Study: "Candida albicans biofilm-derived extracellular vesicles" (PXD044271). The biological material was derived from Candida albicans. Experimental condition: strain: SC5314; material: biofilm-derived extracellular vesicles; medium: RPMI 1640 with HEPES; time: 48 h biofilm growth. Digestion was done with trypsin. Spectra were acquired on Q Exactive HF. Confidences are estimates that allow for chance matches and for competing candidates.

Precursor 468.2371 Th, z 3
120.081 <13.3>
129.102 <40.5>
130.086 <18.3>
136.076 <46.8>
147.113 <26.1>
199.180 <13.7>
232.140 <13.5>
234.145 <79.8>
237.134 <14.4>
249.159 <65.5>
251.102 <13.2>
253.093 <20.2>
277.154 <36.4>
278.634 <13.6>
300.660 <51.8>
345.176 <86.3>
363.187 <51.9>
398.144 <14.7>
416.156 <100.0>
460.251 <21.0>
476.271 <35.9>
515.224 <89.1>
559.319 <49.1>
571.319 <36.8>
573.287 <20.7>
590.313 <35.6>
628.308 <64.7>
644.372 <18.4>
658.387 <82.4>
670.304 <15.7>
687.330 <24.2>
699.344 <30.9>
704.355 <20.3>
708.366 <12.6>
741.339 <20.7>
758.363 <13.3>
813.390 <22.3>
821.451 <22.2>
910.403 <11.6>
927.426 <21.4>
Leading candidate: DYHVLANNLESK
Estimated probability: 0.99
Other contenders: nothing close
Mods: none
Chemical formula: C61H95N17O21
Precursor mass error: +0.4 ppm
Explained intensity: 63%
Cleavages seen: 9 of 11
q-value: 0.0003
Taxon: Candida albicans
Observed mass: 1401.689 Da
Labelled peaks:
y1-H2O+	129.102
y1-NH3+	130.086
immonium Y	136.076
y1+	147.113
y2+	234.145
internal-HV	237.134
a2+	251.102
y3-H2O+	345.176
y3+	363.187
b3-H2O+	398.144
b3+	416.156
y4+	476.271
b4+	515.224
y5-NH3+	573.287
y5+	590.313
b5+	628.308
y6-NH3+	687.330
b6+	699.344
y6+	704.355
y7-NH3+	758.363
b7+	813.390
b8-NH3+	910.403
b8+	927.426